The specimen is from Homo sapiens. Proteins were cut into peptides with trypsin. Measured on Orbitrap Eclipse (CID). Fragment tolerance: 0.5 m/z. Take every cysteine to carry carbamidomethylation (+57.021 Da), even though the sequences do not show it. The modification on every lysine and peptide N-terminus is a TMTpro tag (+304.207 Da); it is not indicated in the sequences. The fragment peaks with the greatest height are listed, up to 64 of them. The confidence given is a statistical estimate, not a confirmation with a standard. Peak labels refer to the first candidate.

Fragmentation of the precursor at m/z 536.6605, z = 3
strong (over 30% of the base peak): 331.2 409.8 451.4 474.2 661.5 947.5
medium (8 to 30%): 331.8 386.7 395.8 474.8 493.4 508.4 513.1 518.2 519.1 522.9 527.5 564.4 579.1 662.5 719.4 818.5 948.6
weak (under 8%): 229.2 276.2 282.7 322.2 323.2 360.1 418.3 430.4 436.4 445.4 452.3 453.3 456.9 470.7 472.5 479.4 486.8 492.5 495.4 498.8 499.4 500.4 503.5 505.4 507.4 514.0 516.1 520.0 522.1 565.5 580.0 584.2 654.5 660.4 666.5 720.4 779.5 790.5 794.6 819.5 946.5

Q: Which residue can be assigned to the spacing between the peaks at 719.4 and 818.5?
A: Difference 99.1, in line with valine (V) (residue mass 99.1).

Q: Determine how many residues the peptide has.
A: Number of residues: 8.

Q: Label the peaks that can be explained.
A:
m/z 451.4: y1 +K
m/z 564.4: y2 +L
m/z 282.7: y2++
m/z 661.5: y3 +P
m/z 331.2: y3++
m/z 790.5: y4 +E
m/z 395.8: y4++
m/z 445.4: y5++ +V
m/z 719.4: b3 +WEV
m/z 818.5: b4 +V
m/z 409.8: b4++
m/z 947.5: b5 +E
m/z 474.2: b5++
m/z 522.9: b6++ +P
m/z 579.1: b7++ +L
m/z 386.7: y4-H2O++
m/z 452.3: y1 isotope
m/z 662.5: y3 isotope
m/z 720.4: b3 isotope
m/z 819.5: b4 isotope
m/z 948.6: b5 isotope

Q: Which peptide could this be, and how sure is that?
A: WEVVEPLK [high, 99%]

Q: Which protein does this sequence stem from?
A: PX domain-containing protein kinase-like protein (PXK, Q7Z7A4), residues 146 to 153.